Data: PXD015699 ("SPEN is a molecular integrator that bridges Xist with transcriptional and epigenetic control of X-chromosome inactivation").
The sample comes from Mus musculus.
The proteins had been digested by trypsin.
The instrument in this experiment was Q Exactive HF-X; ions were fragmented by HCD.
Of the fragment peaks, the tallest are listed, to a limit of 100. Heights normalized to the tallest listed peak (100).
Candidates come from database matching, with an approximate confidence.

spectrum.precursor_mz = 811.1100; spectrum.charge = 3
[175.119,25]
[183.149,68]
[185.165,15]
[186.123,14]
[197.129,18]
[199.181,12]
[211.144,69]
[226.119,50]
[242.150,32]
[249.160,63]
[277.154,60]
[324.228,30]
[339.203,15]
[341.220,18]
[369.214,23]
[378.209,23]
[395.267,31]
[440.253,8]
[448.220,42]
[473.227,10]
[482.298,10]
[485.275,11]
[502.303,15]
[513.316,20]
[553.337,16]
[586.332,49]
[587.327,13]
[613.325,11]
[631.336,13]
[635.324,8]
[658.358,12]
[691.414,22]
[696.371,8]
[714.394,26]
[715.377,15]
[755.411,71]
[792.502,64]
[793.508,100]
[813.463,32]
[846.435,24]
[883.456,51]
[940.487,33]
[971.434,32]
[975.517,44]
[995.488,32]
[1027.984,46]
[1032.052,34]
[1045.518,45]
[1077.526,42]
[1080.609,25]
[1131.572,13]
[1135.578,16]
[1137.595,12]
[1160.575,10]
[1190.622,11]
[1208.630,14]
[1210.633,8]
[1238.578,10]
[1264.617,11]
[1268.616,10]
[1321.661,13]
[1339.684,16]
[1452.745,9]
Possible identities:
1) ASPLLAIGQQLAHQMQLEGGKQL (0.90)
Molecular formula: C106H179N31O32S
Error: +1.2 ppm
Share of listed intensity explained: 21%
Bonds covered: 10 of 22
Neutral mass: 2430.308 Da
Residues whose order the peaks leave open: A1-L4, G8-Q10, Q14-L17, G19-L23
Peak identities:
242.150: y2-H2O
341.220: a4
369.214: b4
482.298: b5
485.275: y5-NH3
502.303: y5
553.337: b6
613.325: y6-H2O
631.336: y6
846.435: y15-NH3++
883.456: y16++
975.517: y18++
1032.052: y19++
1131.572: y10
1268.616: y11
1321.661: y12-H2O
1339.684: y12
1452.745: y13